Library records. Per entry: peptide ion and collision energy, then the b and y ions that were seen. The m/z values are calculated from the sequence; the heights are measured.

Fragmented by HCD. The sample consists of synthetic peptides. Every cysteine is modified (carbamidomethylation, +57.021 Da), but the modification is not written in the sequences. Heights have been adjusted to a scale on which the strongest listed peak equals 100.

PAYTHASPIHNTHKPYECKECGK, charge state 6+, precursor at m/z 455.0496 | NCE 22
285.637 29 b5(2+)
359.182 29 b10(3+)
390.835 100 y9(3+)
391.170 71 y6(2+)
413.198 14 b8(2+)
433.534 14 y10(3+)
469.740 14 b9(2+)
479.220 14 y11(3+)
519.264 43 b14(3+)
550.917 57 y13(3+)
585.750 100 y9(2+)
596.603 29 y14(3+)
666.649 14 y16(3+)

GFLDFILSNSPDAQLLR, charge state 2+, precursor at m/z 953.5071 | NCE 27
175.119 12 y1
205.097 16 b2
288.203 5 y2
318.181 15 b3
401.287 7 y3
433.208 21 b4
529.346 5 y4
580.277 29 b5
600.383 23 y5
693.361 26 b6
715.410 5 y6
806.445 9 b7
812.462 48 y7
893.477 2 b8
899.495 34 y8
1013.537 36 y9
1094.552 2 b10
1100.569 95 y10
1213.654 100 y11
1326.738 28 y12
1473.806 6 y13
1588.833 7 y14

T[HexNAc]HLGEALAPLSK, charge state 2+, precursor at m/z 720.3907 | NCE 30
147.113 14 y1
234.145 30 y2
347.229 3 y3
442.193 4 b2
444.282 85 y4
515.319 16 y5
568.327 31 y11(2+)
628.403 14 y6
699.440 19 y7
828.483 5 y8
885.504 86 y9
998.588 100 y10

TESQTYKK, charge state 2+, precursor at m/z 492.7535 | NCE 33
147.113 27 y1
231.098 45 b2
275.208 27 y2
377.708 6 y6(2+)
438.271 12 y3
442.230 4 y7(2+)
446.188 2 b4
539.319 21 y4
667.377 8 y5
754.409 100 y6
883.452 15 y7

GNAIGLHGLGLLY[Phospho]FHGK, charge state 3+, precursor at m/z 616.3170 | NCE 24
172.072 21 b2
204.134 3 y2
243.109 26 b3
356.193 4 b4
422.691 13 y6(2+)
479.233 5 y7(2+)
502.288 3 b11(2+)
507.744 6 y8(2+)
661.326 13 y11(2+)
717.868 6 y12(2+)
731.291 19 y5
746.379 100 y13(2+)
802.921 61 y14(2+)
838.440 50 y15(2+)
844.375 14 y6
890.484 3 b10
1003.568 6 b11
1014.481 8 y8
1184.586 2 y10